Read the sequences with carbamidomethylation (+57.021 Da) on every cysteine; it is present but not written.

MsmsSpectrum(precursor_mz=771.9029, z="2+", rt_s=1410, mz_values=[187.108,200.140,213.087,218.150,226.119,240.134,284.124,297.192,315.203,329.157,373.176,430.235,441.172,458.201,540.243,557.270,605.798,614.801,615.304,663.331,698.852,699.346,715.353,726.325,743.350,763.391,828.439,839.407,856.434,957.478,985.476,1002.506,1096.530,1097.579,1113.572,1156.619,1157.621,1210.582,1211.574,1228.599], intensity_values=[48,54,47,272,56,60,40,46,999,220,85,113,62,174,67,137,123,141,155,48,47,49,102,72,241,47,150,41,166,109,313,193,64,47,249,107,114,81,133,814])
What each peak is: y2-H2O at 200.140; internal DP at 213.087; y2 at 218.150; internal DPA at 284.124; y3-H2O at 297.192; y3 at 315.203; b3 at 329.157; internal EKD at 373.176; y4 at 430.235; b4-NH3 at 441.172; b4 at 458.201; b5-NH3 at 540.243; b5 at 557.270; b10-H2O++ at 605.798; b10++ at 614.801; b10++ M+1 at 615.304; b11++ at 663.331; b12++ at 698.852; a6 at 715.353; b6-NH3 at 726.325; b6 at 743.350; precursor-NH3++ at 763.391; a7 at 828.439; b7-NH3 at 839.407; b7 at 856.434; a8 at 957.478; b8 at 985.476; b9 at 1113.572; b10-H2O at 1210.582; b10-NH3 at 1211.574; b10 at 1228.599
Peptide: RGDEVWIEKDPAK
Confidence: 0.99
PTMs: none; Error: +4.8 ppm; Matched intensity: 88%; Neutral mass: 1541.791 Da; Order not shown by the fragments: R1-D3

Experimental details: The protease used was trypsin. Instrument: Q Exactive (fragmentation by HCD).